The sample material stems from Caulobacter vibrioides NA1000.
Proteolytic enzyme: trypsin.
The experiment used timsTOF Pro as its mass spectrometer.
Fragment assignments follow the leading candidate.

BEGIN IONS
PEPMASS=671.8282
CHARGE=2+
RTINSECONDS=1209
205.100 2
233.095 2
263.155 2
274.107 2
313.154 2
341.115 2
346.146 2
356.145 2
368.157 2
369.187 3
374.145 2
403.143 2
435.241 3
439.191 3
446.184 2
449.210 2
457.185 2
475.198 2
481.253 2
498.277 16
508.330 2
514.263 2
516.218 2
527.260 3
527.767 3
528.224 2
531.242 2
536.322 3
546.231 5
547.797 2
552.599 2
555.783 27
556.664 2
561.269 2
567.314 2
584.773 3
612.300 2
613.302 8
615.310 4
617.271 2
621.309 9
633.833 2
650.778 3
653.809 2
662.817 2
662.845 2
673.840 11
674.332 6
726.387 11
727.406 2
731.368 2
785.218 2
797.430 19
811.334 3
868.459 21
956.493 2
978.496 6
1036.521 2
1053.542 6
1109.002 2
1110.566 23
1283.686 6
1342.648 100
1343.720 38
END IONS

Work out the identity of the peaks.
205.10: a2 | 233.10: b2 | 439.19: int. DHVS | 457.19: b5-H2O | 475.20: b5 | 481.25: y4-NH3 | 498.28: y4 | 528.22: b6-H2O | 546.23: b6 | 555.78: y11^2 | 584.77: b12^2 | 612.30: y12-H2O^2 | 613.30: y5 | 617.27: b7 | 621.31: y12^2 | 662.82: parent-H2O^2 | 726.39: y6 | 797.43: y7 | 868.46: y8 | 978.50: y9-H2O | 1036.52: y10-NH3 | 1053.54: y10 | 1110.57: y11 | 1342.65: parent

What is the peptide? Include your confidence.
TMGGQAALDHVSR
Match confidence: 0.99